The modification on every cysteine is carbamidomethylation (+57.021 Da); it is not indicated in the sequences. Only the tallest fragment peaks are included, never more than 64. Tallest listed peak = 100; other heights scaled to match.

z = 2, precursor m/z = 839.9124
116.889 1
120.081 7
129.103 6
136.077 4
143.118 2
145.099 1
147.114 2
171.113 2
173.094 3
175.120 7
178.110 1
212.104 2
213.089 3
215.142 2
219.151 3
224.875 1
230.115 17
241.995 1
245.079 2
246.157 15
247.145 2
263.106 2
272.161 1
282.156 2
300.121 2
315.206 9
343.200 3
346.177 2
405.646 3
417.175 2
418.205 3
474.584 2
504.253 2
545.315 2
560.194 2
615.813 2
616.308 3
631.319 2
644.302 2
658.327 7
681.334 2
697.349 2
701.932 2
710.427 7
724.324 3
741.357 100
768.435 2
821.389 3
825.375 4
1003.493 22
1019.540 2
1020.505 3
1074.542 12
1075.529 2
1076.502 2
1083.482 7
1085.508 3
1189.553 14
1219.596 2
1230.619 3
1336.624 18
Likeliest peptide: TAGIFDAYVPPEGDAR (0.99)
Modifications: none
Explained intensity: 73%
Backbone bonds with an ion: 11 of 15
Source protein: Large ribosomal subunit protein mL45 (MRPL45, Q9BRJ2)
Residues: 81-96
Protein's organism: Homo sapiens
Observed mass: 1677.810 Da
Residues whose order the peaks leave open: T1-A2, Y8-V9, P11-E12, G13-D14
What each peak is: 175.12 [y1+] | 246.16 [y2+] | 418.21 [y4+] | 644.30 [y6+] | 741.36 [y7+] | 1003.49 [y9+] | 1074.54 [y10+] | 1189.55 [y11+] | 1336.62 [y12+] | 173.09 [b2+] | 230.12 [b3+] | 343.20 [b4+] | 724.32 [y7-NH3+] | 212.10 [b3-H2O+] | 658.33 [b7-H2O+] | 821.39 [b8-H2O+] | 145.10 [a2+] | 315.21 [a4+] | 143.12 [internal GI-CO] | 171.11 [internal GI] | 263.11 [internal FD] | 120.08 [Imm-F] | 136.08 [Imm-Y]

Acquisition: The sample under study is from Homo sapiens. Fragmentation was carried out by HCD.